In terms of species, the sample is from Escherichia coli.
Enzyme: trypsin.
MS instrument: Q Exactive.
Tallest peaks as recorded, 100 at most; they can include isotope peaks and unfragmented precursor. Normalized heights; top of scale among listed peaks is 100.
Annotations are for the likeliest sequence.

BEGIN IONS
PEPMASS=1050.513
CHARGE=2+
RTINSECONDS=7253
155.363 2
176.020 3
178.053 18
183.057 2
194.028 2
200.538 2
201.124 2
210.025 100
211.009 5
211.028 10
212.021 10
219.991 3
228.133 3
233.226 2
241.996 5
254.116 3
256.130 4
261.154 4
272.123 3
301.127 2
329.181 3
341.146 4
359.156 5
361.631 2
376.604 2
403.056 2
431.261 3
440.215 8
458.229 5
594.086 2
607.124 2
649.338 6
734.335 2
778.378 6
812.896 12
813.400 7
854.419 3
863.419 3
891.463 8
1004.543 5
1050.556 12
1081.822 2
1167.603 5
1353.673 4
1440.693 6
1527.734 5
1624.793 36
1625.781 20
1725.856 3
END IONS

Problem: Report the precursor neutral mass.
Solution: 2099.011 Da = 2 × (m/z − 1.00728).

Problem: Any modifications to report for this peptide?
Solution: No, nothing to report.

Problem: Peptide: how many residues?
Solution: 20 residues long.

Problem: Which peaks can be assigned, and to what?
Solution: 254.12 [int. PSS-H2O]; 256.13 [b_3-H2O]; 261.15 [y_2]; 272.12 [int. PSS]; 431.26 [y_4]; 458.23 [b_5-H2O]; 649.34 [y_6]; 778.38 [y_7]; 812.90 [y_15²⁺]; 813.40 [y_15²⁺ isotope]; 854.42 [y_16-H2O²⁺]; 863.42 [y_16²⁺]; 891.46 [y_8]; 1004.54 [y_9]; 1167.60 [y_10]; 1353.67 [y_12]; 1440.69 [y_13]; 1527.73 [y_14]; 1624.79 [y_15]; 1725.86 [y_16]

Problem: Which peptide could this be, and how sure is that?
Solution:
1. VSSTTPSSGEYLLEMSGINK 0.99

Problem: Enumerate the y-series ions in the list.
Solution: y2, y4, y6, y7, y8, y9, y10, y12, y13, y14, y15 and y16.

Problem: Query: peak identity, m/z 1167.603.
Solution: m/z 1167.603 is identified as y_10, representing the last 10 residues (YLLEMSGINK), charge 1+.

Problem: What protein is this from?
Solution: Galactose/methyl galactoside import ATP-binding protein MglA (mglA, Q8X5D9), residues 2 to 21.